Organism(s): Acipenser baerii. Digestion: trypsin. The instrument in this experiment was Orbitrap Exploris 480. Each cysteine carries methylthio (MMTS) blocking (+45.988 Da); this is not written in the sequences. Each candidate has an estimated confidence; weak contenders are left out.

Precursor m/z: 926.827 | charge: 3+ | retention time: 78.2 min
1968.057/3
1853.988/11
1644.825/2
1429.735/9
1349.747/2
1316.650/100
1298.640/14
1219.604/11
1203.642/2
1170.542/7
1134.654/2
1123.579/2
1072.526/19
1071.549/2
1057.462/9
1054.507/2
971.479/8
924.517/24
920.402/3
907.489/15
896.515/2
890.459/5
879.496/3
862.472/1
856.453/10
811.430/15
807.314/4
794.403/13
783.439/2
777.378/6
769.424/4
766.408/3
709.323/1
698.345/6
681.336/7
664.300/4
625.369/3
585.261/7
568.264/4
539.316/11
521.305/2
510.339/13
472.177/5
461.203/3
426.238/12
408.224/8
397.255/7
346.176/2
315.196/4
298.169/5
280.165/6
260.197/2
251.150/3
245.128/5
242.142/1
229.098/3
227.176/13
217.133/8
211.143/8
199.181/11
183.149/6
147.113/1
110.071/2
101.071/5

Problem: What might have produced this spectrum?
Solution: LLINNNEIPLSQLPFTDSSGN(+0.98)IHIK [confident, 99%]

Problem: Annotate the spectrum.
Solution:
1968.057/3 y18
1853.988/11 unassigned
1644.825/2 y15
1429.735/9 y13
1349.747/2 b12
1316.650/100 y12
1298.640/14 y12-H2O
1219.604/11 y11
1203.642/2 unassigned
1170.542/7 unassigned
1134.654/2 b10
1123.579/2 unassigned
1072.526/19 y10
1071.549/2 unassigned
1057.462/9 unassigned
1054.507/2 unassigned
971.479/8 y9
924.517/24 b8
920.402/3 unassigned
907.489/15 b8-NH3
896.515/2 unassigned
890.459/5 unassigned
879.496/3 unassigned
862.472/1 unassigned
856.453/10 y8
811.430/15 b7
807.314/4 unassigned
794.403/13 b7-NH3
783.439/2 a7
777.378/6 unassigned
769.424/4 y7
766.408/3 unassigned
709.323/1 unassigned
698.345/6 unassigned
681.336/7 unassigned
664.300/4 unassigned
625.369/3 y5
585.261/7 unassigned
568.264/4 unassigned
539.316/11 internal PLSQL
521.305/2 unassigned
510.339/13 y4
472.177/5 internal NNNE
461.203/3 internal PFTD
426.238/12 internal PLSQ
408.224/8 unassigned
397.255/7 y3
346.176/2 internal PFT
315.196/4 unassigned
298.169/5 unassigned
280.165/6 unassigned
260.197/2 y2
251.150/3 internal IH
245.128/5 internal PF
242.142/1 unassigned
229.098/3 unassigned
227.176/13 b2
217.133/8 internal PF-CO
211.143/8 internal IP
199.181/11 a2
183.149/6 internal IP-CO
147.113/1 y1
110.071/2 imm H
101.071/5 imm Q

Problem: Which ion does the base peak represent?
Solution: m/z 1316.650 is identified as y12, representing the last 12 residues (PFTDSSGNIHIK), charge 1+.

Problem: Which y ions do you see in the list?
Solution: y1, y2, y3, y4, y5, y7, y8, y9, y10, y11, y12, y13, y15 and y18.